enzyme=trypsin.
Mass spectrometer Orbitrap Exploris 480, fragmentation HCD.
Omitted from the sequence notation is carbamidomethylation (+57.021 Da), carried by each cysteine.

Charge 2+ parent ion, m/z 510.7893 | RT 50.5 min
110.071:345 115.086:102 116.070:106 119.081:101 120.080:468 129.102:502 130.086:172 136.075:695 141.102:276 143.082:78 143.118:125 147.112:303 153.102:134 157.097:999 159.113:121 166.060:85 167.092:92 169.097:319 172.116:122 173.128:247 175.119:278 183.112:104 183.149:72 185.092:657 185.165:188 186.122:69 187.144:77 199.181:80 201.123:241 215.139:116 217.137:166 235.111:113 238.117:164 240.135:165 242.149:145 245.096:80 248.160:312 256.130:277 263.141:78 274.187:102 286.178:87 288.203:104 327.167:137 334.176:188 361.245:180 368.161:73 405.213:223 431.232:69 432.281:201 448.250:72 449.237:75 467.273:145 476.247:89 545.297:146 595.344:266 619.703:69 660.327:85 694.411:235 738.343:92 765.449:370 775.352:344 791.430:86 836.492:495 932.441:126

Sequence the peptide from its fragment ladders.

With m/z 510.7893 and charge 2+, the precursor has a neutral mass of 1019.564 Da.

Start at 19.018 (water plus a proton) and follow the y series from the C-terminus:
y1 147.112: +128.094 = K
y2 248.160: +101.048 = T
y3 361.245: +113.085 = L/I
y4 432.281: +71.036 = A
y5 595.344: +163.063 = Y
y6 694.411: +99.067 = V
y7 765.449: +71.038 = A
y8 836.492: +71.043 = A
Remaining mass between the last y ion and MH+: 184.08 = a gap (could be P + S, in either order)

b series from the N-terminal end, starting value H+ (1.007):
b2 185.092: +184.085 = a gap (could be P + S, in either order)
b3 256.130: +71.038 = A
b4 327.167: +71.037 = A
b? 660.327: +333.160 = a gap (could be F + W, in either order)
Gap between the last b ion and the whole peptide (MH+, less water): 342.23 = a gap that this step does not resolve

So far the sequence reads [184.085 Da]AAVYALTK, with masses in place of the unread parts. L stands for leucine or isoleucine, which have the same mass.

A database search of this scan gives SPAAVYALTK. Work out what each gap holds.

184.085 = SP (calculated 184.085)
Calculated mass 1019.565 Da; observed 1019.564 Da.

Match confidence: 99%
Peak assignments:
147.112 → y1
248.160 → y2
361.245 → y3
432.281 → y4
595.344 → y5
694.411 → y6
765.449 → y7
836.492 → y8
467.273 → y9(2+)
185.092 → b2
256.130 → b3
327.167 → b4
660.327 → b7
129.102 → y1-18
130.086 → y1-17
238.117 → b3-18
157.097 → a2
115.086 → internal AA-28
141.102 → internal PA-28
143.082 → internal AA
169.097 → internal PA
187.144 → internal LT-28
215.139 → internal LT
240.135 → internal PAA
242.149 → internal AAV
263.141 → internal VY
286.178 → internal ALT
334.176 → internal AVY
405.213 → internal AAVY
449.237 → internal YALT
136.075 → Imm-Y